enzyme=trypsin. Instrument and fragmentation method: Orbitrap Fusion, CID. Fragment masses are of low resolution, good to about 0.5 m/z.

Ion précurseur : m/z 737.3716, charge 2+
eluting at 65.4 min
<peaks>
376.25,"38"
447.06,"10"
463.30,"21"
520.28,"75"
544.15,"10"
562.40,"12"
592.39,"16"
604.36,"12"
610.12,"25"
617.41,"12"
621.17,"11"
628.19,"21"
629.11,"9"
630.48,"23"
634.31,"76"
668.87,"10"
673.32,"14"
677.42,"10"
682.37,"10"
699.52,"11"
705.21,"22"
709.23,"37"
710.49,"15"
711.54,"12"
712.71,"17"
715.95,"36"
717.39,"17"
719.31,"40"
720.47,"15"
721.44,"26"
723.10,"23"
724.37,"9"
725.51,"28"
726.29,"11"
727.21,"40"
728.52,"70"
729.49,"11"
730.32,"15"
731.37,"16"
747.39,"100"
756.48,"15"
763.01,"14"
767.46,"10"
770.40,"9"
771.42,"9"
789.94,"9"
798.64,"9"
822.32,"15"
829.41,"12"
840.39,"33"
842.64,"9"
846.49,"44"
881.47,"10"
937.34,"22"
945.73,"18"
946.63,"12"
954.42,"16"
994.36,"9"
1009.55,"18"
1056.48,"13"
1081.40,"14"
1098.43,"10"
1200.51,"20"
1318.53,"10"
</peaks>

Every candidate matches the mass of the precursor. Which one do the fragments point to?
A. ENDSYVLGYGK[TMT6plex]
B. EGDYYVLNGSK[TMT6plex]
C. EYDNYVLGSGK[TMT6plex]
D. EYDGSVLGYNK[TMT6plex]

It is B, EGDYYVLNGSK[TMT6plex].

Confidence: very high
Interpreted peaks: 376.25 y1; 463.30 y2; 520.28 y3; 634.31 y4; 747.39 y5; 846.49 y6; 1009.55 y7; 628.19 b5; 727.21 b6; 840.39 b7; 954.42 b8; 1098.43 b10; 447.06 b4-H2O; 610.12 b5-H2O; 709.23 b6-H2O; 822.32 b7-H2O; 937.34 b8-NH3; 994.36 b9-NH3; 1081.40 b10-NH3; 728.52 p-H2O++; 629.11 b5 isotope